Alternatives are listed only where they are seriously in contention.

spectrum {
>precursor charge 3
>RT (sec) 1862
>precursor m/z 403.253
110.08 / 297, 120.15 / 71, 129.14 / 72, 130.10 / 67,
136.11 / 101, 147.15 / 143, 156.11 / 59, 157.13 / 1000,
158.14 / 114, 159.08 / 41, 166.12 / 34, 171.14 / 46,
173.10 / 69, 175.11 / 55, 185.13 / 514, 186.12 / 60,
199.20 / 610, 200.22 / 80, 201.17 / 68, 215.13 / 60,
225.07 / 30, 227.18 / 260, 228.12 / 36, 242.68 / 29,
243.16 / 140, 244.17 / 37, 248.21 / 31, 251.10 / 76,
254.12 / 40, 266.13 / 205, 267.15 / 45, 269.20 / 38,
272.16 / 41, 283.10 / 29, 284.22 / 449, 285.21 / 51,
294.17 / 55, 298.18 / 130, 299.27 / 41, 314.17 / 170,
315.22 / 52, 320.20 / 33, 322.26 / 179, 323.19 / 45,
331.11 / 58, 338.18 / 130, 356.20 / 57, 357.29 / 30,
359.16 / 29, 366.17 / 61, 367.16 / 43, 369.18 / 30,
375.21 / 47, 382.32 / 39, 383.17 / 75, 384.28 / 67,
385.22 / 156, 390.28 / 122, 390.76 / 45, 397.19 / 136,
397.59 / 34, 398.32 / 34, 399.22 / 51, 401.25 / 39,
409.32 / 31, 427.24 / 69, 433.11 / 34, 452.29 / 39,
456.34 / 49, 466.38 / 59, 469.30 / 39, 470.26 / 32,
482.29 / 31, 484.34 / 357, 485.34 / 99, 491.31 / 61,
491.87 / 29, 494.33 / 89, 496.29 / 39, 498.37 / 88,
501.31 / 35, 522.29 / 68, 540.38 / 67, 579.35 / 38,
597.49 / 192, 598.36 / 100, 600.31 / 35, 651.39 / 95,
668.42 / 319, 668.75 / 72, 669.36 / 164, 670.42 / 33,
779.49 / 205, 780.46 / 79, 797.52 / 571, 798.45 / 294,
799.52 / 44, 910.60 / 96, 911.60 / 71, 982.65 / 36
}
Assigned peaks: 147.15 is y1, 284.22 is y2, 397.19 is y3, 484.34 is y4, 597.49 is y5, 668.42 is y6, 797.52 is y7, 399.22 is y7++, 910.60 is y8, 491.31 is y9++, 227.18 is b2, 298.18 is b3, 540.38 is b5, 129.14 is y1-H2O, 651.39 is y6-NH3, 779.49 is y7-H2O, 390.28 is y7-H2O++, 199.20 is a2, 110.08 is immonium H, 485.34 is y4 M+1, 598.36 is y5 M+1, 798.45 is y7 M+1, 911.60 is y8 M+1
First choice: LLAIEAISLHK
Chance of being right: 99%
PTMs: none | Molecular formula: C56H98N14O15 | Calculated mass: 1206.7336 Da | Matched intensity: 44% | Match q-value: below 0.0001 | Protein's organism: Nitrosopumilus maritimus | Observed mass: 1206.737 Da | Residues whose order the peaks leave open: none

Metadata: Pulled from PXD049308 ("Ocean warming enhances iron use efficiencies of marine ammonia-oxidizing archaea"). Material from Nitrosopumilus maritimus SCM1 was analysed. Experimental condition: strain: SCM1; material: whole cells; medium: trace metal clean medium with 1 mM ammonia. Digestion protease: trypsin. MS used: Orbitrap Fusion. Fragment masses are of low resolution, good to about 0.5 m/z.